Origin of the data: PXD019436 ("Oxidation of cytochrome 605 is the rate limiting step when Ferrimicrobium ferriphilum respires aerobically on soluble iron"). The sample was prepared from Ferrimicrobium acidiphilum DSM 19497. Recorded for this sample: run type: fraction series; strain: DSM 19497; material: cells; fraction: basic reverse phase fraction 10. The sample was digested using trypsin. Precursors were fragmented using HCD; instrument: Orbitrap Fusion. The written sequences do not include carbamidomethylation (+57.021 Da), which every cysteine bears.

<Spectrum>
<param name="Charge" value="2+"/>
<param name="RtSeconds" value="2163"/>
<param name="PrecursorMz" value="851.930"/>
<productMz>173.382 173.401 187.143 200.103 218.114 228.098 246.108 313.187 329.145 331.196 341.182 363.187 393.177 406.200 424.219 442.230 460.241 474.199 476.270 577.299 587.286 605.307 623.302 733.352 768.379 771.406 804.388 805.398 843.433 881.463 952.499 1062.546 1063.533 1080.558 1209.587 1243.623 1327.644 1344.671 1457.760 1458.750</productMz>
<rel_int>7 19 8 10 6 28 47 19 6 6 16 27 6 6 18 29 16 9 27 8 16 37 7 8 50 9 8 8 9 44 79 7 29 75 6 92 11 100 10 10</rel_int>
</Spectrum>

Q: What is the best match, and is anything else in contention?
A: SGTLTYQALYELSQ[Deamidated]K
Estimated confidence: 98%
Alternatives: none

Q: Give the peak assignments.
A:
y3	363.187
y4	476.270
y6	768.379
y7	881.463
y8	952.499
y9	1080.558
y10	1243.623
y11	1344.671
y12	1457.760
b3	246.108
b5	460.241
b6	623.302
y9-18	1062.546
y9-17	1063.533
y11-17	1327.644
b3-18	228.098
b4-18	341.182
b5-18	442.230
b7-18	733.352
b8-18	804.388
b11-18	1209.587
a3	218.114
int(QA)	200.103
int(QAL)	313.187
int(TYQ)	393.177
int(LYE)	406.200
b8-18 13C	805.398
y12 13C	1458.750

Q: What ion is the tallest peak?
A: Peak m/z 1344.671 -> y11: the last 11 residues (TYQALYELSQK), charge 1+.

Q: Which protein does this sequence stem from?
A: Succinate--CoA ligase [ADP-forming] subunit alpha (sucD, A0A0D8FSZ0), residues 157 to 171.

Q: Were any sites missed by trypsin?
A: Zero.

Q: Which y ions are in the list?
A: y3, y4, y6, y7, y8, y9, y10, y11 and y12.